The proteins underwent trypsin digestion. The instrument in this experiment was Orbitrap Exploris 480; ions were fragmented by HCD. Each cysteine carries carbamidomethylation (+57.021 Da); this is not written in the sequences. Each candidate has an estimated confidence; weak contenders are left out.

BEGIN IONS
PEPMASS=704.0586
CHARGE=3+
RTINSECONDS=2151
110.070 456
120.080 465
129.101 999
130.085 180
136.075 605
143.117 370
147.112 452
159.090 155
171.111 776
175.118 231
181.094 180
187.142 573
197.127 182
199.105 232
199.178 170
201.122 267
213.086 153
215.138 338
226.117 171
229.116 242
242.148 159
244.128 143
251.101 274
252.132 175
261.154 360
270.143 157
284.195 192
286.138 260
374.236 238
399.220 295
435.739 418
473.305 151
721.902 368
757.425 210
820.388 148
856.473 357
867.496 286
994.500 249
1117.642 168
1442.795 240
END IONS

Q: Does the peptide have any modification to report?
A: No reportable modification.

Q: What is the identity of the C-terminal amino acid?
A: It is lysine (K).

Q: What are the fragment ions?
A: 147.11 [y1 +K], 261.15 [y2 +N], 374.24 [y3 +L], 473.31 [y4 +V], 867.50 [y8], 1117.64 [y10 +HI], 1442.80 [y13 +PDI], 721.90 [y13++], 757.43 [y14++ +A], 856.47 [y16++ +PT], 171.11 [b2 +LG], 284.20 [b3 +L], 399.22 [b4 +D], 129.10 [y1-H2O], 130.09 [y1-NH3], 244.13 [y2-NH3], 143.12 [a2], 181.09 [internal PT-H2O], 199.11 [internal PT], 201.12 [internal TV], 213.09 [internal DP], 229.12 [internal LD], 252.13 [internal PTA-H2O], 270.14 [internal PTA], 286.14 [internal GLD], 110.07 [immonium H]

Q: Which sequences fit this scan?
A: LGLDPTAPDIHIGHTVVLNK
Confidence: almost certain